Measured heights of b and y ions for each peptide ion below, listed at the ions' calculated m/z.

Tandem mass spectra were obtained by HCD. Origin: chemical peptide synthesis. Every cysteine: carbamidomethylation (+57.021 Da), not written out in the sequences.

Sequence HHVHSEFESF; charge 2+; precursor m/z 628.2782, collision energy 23
166.086	19	y1
253.118	33	y2
275.125	7	b2
374.194	6	b3
382.161	5	y3
437.701	15	b7²⁺
502.223	100	b8²⁺
511.252	12	b4
529.229	5	y4
545.739	93	b9²⁺
559.749	8	y9²⁺
598.284	5	b5
727.327	16	b6
745.304	5	y6
874.395	17	b7
882.363	10	y7
981.431	10	y8
1003.438	39	b8
1118.490	6	y9

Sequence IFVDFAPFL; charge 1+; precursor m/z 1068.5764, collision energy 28
261.160	24	b2
279.170	16	y2
360.228	6	b3
376.223	100	y3
447.260	15	y4
475.255	19	b4
622.324	9	b5
693.361	21	b6
709.356	5	y6
790.413	3	b7
808.424	1	y7
937.482	3	b8

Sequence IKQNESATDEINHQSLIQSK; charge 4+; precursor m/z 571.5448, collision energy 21
242.186	6	b2
307.169	17	b5²⁺
350.685	19	b6²⁺
386.203	14	b7²⁺
436.727	11	b8²⁺
471.244	6	y12³⁺
475.287	6	y4
494.241	11	b9²⁺
504.927	36	y13³⁺
527.786	17	y9²⁺
528.606	8	y14³⁺
557.616	6	y15³⁺
558.762	11	b10²⁺
565.936	6	b15³⁺
584.328	25	y10²⁺
613.330	8	b5
648.849	28	y11²⁺
681.331	6	y18³⁺
700.362	8	b6
706.362	78	y12²⁺
724.029	22	y19³⁺
756.886	100	y13²⁺
771.400	19	b7
792.405	44	y14²⁺
835.921	22	y15²⁺
872.447	3	b8

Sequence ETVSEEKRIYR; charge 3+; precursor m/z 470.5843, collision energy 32
175.119	6	y1
231.098	2	b2
368.235	12	y5²⁺
432.756	10	y6²⁺
451.266	2	y3
497.277	14	y7²⁺
540.793	100	y8²⁺
590.328	42	y9²⁺
640.852	10	y10²⁺

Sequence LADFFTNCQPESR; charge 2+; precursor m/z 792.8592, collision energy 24
175.119	12	y1
185.128	9	b2
262.151	11	y2
300.155	28	b3
447.224	13	b4
488.246	100	y4
569.751	6	y9²⁺
594.292	15	b5
616.305	18	y5
643.285	5	y10²⁺
736.317	3	y12²⁺
776.336	23	y6
809.383	4	b7
890.378	35	y7
969.413	5	b8
991.426	68	y8
1097.472	8	b9
1138.495	37	y9
1285.563	8	y10
1323.567	3	b11
1400.590	11	y11

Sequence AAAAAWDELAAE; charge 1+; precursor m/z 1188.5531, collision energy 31
143.081	13	b2
214.119	36	b3
285.156	75	b4
356.193	100	b5
542.272	44	b6
657.299	29	b7
786.342	47	b8
899.426	44	b9
970.463	15	b10

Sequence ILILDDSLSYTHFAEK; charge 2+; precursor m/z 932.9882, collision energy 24
147.113	7	y1
227.175	97	b2
276.155	7	y2
340.259	71	b3
347.193	19	y3
453.344	9	b4
494.261	20	y4
568.370	12	b5
631.320	19	y5
649.307	3	y11²⁺
683.397	11	b6
706.820	8	y12²⁺
732.367	26	y6
763.362	47	y13²⁺
770.429	11	b7
819.904	100	y14²⁺
876.446	18	y15²⁺
883.513	5	b8
895.431	24	y7
982.463	57	y8
1095.547	18	y9
1182.579	25	y10
1234.656	4	b11
1297.606	32	y11
1371.715	3	b12
1412.633	74	y12
1518.784	9	b13
1525.717	63	y13
1589.821	5	b14
1638.801	18	y14
1718.864	4	b15

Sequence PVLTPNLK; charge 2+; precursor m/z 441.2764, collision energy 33
147.113	7	y1
197.128	41	b2
260.197	10	y2
310.213	6	b3
374.240	6	y3
411.260	7	b4
471.293	100	y4
572.340	32	y5
622.356	3	b6
685.424	52	y6
784.493	29	y7

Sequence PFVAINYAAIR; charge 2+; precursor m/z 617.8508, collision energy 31
175.119	15	y1
245.128	99	b2
344.197	36	b3
359.240	4	y3
415.234	30	b4
430.277	10	y4
528.318	2	b5
593.341	14	y5
707.383	51	y6
805.424	1	b7
820.468	48	y7
891.505	100	y8
990.573	92	y9
1137.641	24	y10

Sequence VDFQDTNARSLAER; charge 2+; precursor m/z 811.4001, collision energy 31
175.119	12	y1
509.275	35	y9²⁺
704.352	100	y12²⁺
1447.681	6	b13

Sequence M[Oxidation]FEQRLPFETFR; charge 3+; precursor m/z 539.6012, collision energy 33
175.119	14	y1
295.111	10	b2
322.187	4	y2
354.660	13	b5²⁺
398.703	14	y6²⁺
411.202	4	b6²⁺
423.235	21	y3
424.154	6	b3
533.296	16	y8²⁺
552.278	26	y4
597.325	75	y9²⁺
661.846	100	y10²⁺
699.346	27	y5
708.313	8	b5
735.380	55	y11²⁺
796.399	55	y6
821.397	6	b6
909.483	8	y7

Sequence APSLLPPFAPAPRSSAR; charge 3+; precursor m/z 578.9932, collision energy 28
169.097	2	b2
175.119	1	y1
256.129	3	b3
369.213	6	b4
482.297	6	b5
578.815	13	y11²⁺
627.341	100	y12²⁺
683.883	12	y13²⁺
740.425	3	y14²⁺
783.941	10	y15²⁺